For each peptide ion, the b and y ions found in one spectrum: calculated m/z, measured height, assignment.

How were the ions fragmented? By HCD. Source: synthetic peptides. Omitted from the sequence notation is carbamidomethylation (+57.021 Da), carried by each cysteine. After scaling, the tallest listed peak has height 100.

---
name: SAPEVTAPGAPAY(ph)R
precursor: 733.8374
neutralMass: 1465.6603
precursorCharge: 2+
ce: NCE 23
msms:
  - [385.172, 5, "b4"]
  - [484.240, 10, "b5"]
  - [585.288, 7, "b6"]
  - [586.238, 12, "y4"]
  - [654.803, 92, "y12 2+"]
  - [656.325, 18, "b7"]
  - [690.321, 1, "y13 2+"]
  - [714.297, 6, "y6"]
  - [811.350, 100, "y7"]
  - [881.436, 4, "b10"]
  - [882.387, 17, "y8"]
  - [983.435, 30, "y9"]
  - [1082.503, 6, "y10"]

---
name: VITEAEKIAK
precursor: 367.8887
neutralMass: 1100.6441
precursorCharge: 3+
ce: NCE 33
msms:
  - [147.113, 43, "y1"]
  - [213.160, 14, "b2"]
  - [218.150, 42, "y2"]
  - [330.208, 8, "y6 2+"]
  - [331.234, 37, "y3"]
  - [394.729, 8, "y7 2+"]
  - [445.253, 22, "y8 2+"]
  - [459.329, 36, "y4"]
  - [501.795, 2, "y9 2+"]
  - [588.372, 24, "y5"]
  - [659.409, 100, "y6"]
  - [771.425, 5, "b7"]
  - [788.451, 39, "y7"]
  - [889.499, 28, "y8"]

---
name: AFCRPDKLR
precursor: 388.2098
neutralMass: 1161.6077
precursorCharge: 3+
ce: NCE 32
msms:
  - [175.119, 20, "y1"]
  - [219.113, 3, "b2"]
  - [288.203, 4, "y2"]
  - [314.692, 2, "y5 2+"]
  - [392.743, 7, "y6 2+"]
  - [416.298, 24, "y3"]
  - [472.758, 100, "y7 2+"]
  - [531.325, 2, "y4"]
  - [546.293, 49, "y8 2+"]
  - [628.378, 20, "y5"]

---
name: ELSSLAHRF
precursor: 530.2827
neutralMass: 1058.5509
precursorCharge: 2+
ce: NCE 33
msms:
  - [166.086, 6, "y1"]
  - [322.187, 17, "y2"]
  - [330.166, 13, "b3"]
  - [365.703, 12, "y6 2+"]
  - [409.219, 2, "y7 2+"]
  - [417.198, 8, "b4"]
  - [447.743, 3, "b8 2+"]
  - [459.246, 26, "y3"]
  - [530.283, 92, "y4"]
  - [643.367, 40, "y5"]
  - [730.399, 100, "y6"]

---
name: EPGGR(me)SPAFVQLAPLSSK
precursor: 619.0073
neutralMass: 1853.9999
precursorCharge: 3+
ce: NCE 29
msms:
  - [147.113, 1, "y1"]
  - [227.103, 1, "b2"]
  - [234.145, 6, "y2"]
  - [266.160, 10, "y5 2+"]
  - [301.679, 2, "y6 2+"]
  - [321.177, 18, "y3"]
  - [422.250, 5, "y8 2+"]
  - [434.261, 4, "y4"]
  - [457.230, 12, "b9 2+"]
  - [471.785, 5, "y9 2+"]
  - [506.764, 14, "b10 2+"]
  - [531.314, 100, "y5"]
  - [570.793, 11, "b11 2+"]
  - [602.351, 97, "y6"]
  - [627.336, 4, "b12 2+"]
  - [715.435, 95, "y7"]
  - [766.384, 5, "b8"]
  - [786.449, 1, "y15 2+"]
  - [814.960, 7, "y16 2+"]
  - [843.493, 66, "y8"]
  - [913.453, 19, "b9"]
  - [942.562, 21, "y9"]
  - [1012.521, 16, "b10"]
  - [1089.630, 4, "y10"]
  - [1140.580, 5, "b11"]

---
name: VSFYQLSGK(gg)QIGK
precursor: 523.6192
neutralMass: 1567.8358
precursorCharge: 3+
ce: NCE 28
msms:
  - [147.113, 7, "y1"]
  - [159.113, 43, "y3 2+"]
  - [187.108, 42, "b2"]
  - [204.134, 34, "y2"]
  - [317.218, 12, "y3"]
  - [334.176, 4, "b3"]
  - [344.211, 2, "y5 2+"]
  - [372.722, 5, "y6 2+"]
  - [416.238, 12, "y7 2+"]
  - [445.277, 11, "y4"]
  - [472.780, 8, "y8 2+"]
  - [497.239, 4, "b4"]
  - [536.809, 15, "y9 2+"]
  - [618.341, 54, "y10 2+"]
  - [625.298, 10, "b5"]
  - [683.362, 9, "b11 2+"]
  - [687.415, 7, "y5"]
  - [691.875, 74, "y11 2+"]
  - [735.391, 100, "y12 2+"]
  - [738.382, 2, "b6"]
  - [744.436, 42, "y6"]
  - [831.468, 86, "y7"]
  - [944.552, 57, "y8"]
  - [1072.611, 20, "y9"]
  - [1235.674, 5, "y10"]

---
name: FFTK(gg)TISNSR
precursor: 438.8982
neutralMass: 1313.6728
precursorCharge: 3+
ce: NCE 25
msms:
  - [175.119, 4, "y1"]
  - [232.117, 4, "y4 2+"]
  - [262.151, 5, "y2"]
  - [288.659, 2, "y5 2+"]
  - [295.144, 13, "b2"]
  - [370.192, 2, "b5 2+"]
  - [376.194, 14, "y3"]
  - [396.192, 3, "b3"]
  - [460.251, 7, "y7 2+"]
  - [463.226, 100, "y4"]
  - [510.775, 30, "y8 2+"]
  - [576.310, 24, "y5"]
  - [584.309, 9, "y9 2+"]
  - [638.330, 5, "b4"]
  - [677.358, 25, "y6"]
  - [739.377, 15, "b5"]

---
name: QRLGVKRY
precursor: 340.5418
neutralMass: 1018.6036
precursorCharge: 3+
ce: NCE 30
msms:
  - [283.176, 10, "y4 2+"]
  - [285.167, 18, "b2"]
  - [311.687, 14, "y5 2+"]
  - [338.182, 30, "y2"]
  - [368.229, 13, "y6 2+"]
  - [446.280, 15, "y7 2+"]
  - [455.272, 45, "b4"]
  - [466.277, 100, "y3"]
  - [554.341, 6, "b5"]
  - [565.346, 14, "y4"]
  - [622.367, 21, "y5"]
  - [735.451, 8, "y6"]

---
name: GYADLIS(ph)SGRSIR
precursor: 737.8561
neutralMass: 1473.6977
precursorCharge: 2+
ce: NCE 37
msms:
  - [175.119, 68, "y1"]
  - [221.092, 100, "b2"]
  - [288.203, 9, "y2"]
  - [292.129, 41, "b3"]
  - [338.198, 24, "y6 2+"]
  - [375.235, 15, "y3"]
  - [407.156, 45, "b4"]
  - [520.240, 20, "b5"]
  - [534.782, 11, "y9 2+"]
  - [675.390, 15, "y6"]

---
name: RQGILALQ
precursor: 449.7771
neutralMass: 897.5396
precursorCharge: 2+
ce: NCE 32
msms:
  - [147.076, 92, "y1"]
  - [228.140, 1, "b4 2+"]
  - [260.160, 20, "y2"]
  - [284.682, 2, "b5 2+"]
  - [285.167, 1, "b2"]
  - [320.200, 2, "b6 2+"]
  - [342.188, 2, "b3"]
  - [455.272, 13, "b4"]
  - [568.357, 34, "b5"]
  - [639.394, 100, "b6"]
  - [752.478, 50, "b7"]

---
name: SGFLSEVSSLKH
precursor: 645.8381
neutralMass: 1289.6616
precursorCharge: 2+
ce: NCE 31
msms:
  - [145.061, 4, "b2"]
  - [156.077, 59, "y1"]
  - [284.172, 16, "y2"]
  - [292.129, 100, "b3"]
  - [397.256, 3, "y3"]
  - [400.219, 1, "y7 2+"]
  - [405.213, 12, "b4"]
  - [443.735, 8, "y8 2+"]
  - [484.288, 8, "y4"]
  - [492.245, 5, "b5"]
  - [500.277, 20, "y9 2+"]
  - [571.320, 28, "y5"]
  - [573.811, 13, "y10 2+"]
  - [602.322, 5, "y11 2+"]
  - [621.288, 5, "b6"]
  - [670.388, 27, "y6"]
  - [720.356, 4, "b7"]
  - [799.431, 22, "y7"]
  - [886.463, 84, "y8"]
  - [999.547, 26, "y9"]
  - [1146.615, 1, "y10"]

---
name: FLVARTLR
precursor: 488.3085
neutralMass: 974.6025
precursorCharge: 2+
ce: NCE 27
msms:
  - [175.119, 100, "y1"]
  - [261.160, 94, "b2"]
  - [288.203, 6, "y2"]
  - [294.187, 4, "b5 2+"]
  - [308.698, 6, "y5 2+"]
  - [358.232, 18, "y6 2+"]
  - [360.228, 12, "b3"]
  - [389.251, 14, "y3"]
  - [414.774, 10, "y7 2+"]
  - [431.265, 4, "b4"]
  - [545.352, 4, "y4"]
  - [587.366, 10, "b5"]
  - [616.389, 14, "y5"]
  - [688.414, 14, "b6"]
  - [715.457, 18, "y6"]
  - [801.498, 65, "b7"]